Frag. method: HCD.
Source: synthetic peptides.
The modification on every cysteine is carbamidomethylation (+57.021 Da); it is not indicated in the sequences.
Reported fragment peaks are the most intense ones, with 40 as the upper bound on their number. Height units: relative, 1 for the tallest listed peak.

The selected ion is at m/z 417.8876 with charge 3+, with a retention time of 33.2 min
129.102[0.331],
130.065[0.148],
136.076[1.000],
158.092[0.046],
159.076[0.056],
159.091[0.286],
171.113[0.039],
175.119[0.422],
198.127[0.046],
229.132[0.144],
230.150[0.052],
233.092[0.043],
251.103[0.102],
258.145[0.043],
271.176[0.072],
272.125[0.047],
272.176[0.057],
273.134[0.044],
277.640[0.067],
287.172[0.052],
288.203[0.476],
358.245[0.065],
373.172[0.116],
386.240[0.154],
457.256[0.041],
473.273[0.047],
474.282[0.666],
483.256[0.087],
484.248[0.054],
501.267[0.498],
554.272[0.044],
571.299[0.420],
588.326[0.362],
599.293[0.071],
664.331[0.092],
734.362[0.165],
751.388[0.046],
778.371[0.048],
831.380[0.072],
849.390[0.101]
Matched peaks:
| m/z | ion |
|---|---|
| 175.119 | y1 +R |
| 288.203 | y2 +L |
| 474.282 | y3 +W |
| 588.326 | y4 +N |
| 751.388 | y5 +Y |
| 230.150 | b2 +KT |
| 287.172 | b3 +G |
| 386.240 | b4 +V |
| 501.267 | b5 +D |
| 664.331 | b6 +Y |
| 778.371 | b7 +N |
| 158.092 | y1-NH3 |
| 271.176 | y2-NH3 |
| 457.256 | y3-NH3 |
| 229.132 | y3-NH3^2+ |
| 571.299 | y4-NH3 |
| 734.362 | y5-NH3 |
| 849.390 | y6-NH3 |
| 483.256 | b5-H2O |
| 358.245 | a4 |
| 473.273 | a5 |
| 159.076 | internal TG |
| 258.145 | internal TGV |
| 272.125 | internal GVD |
| 373.172 | internal TGVD |
| 136.076 | immonium Y |
| 159.091 | immonium W |
Putative peptide: KTGVDYNWLR
How sure: firm
Other possibilities: none
Molecular formula: C57H86N16O16; Mass error: +0.2 ppm; Explained intensity: 83%; Cleavages seen: 8 of 9; Measured neutral mass: 1250.641 Da; Stretches of unproven order: K1-T2